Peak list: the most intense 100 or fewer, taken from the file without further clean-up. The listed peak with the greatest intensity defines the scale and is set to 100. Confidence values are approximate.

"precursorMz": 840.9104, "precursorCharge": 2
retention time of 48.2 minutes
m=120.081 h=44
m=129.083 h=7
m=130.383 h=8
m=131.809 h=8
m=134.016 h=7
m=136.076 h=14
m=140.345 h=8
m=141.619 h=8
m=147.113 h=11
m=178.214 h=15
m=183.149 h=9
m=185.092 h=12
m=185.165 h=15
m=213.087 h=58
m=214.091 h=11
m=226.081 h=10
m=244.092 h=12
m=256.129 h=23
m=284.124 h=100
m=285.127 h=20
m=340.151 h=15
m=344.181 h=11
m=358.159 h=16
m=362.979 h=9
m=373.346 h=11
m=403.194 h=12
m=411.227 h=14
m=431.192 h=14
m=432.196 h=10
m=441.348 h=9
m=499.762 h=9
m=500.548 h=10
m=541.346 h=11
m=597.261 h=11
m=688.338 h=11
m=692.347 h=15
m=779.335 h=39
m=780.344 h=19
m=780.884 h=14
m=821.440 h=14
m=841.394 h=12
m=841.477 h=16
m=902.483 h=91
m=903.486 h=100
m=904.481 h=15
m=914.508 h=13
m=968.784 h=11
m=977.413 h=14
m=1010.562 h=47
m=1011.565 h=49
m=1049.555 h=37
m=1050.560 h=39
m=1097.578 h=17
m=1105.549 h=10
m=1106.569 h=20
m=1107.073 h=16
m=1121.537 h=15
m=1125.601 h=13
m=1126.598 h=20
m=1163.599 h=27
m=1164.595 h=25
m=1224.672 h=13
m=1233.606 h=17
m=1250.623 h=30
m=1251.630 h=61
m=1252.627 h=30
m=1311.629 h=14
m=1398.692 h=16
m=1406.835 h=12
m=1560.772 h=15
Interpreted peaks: 120.081 (immonium F); 147.113 (y1); 185.092 (a2); 213.087 (b2); 214.091 (b2 M+1); 256.129 (a3); 284.124 (b3); 285.127 (b3 M+1); 403.194 (a4); 431.192 (b4); 692.347 (y6); 779.335 (b7); 780.344 (b7 M+1); 902.483 (y8); 903.486 (y8 M+1); 1049.555 (y9); 1050.560 (y9 M+1); 1163.599 (y10); 1164.595 (y10 M+1); 1233.606 (y11-17); 1250.623 (y11)
ID: [+26.0157]-EGAFSNFPISEETVK (90%)
PTMs: an acetaldehyde adduct on the N-terminus; Calculated mass: 1679.8043 Da; Mass error: +1.2 ppm; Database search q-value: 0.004

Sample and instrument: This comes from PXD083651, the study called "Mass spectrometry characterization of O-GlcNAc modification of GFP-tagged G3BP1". The study covers Homo sapiens and Rattus norvegicus. Conditions of this sample: strain: H9c2; material: cardiomyoblast cells, GFP-Trap eluate gel band; genotype: overexpression of human EGFP-G3BP1 (adenovirus); dose: MOI 50; time: 24 h after transduction; medium: DMEM with 10% fetal bovine serum; extract: GFP-Trap pull-down, in-gel trypsin digest; fraction: gel bands a-b (~79 kDa doublet). The proteins had been digested by trypsin. MS instrument: Orbitrap Fusion Lumos | fragmentation: HCD.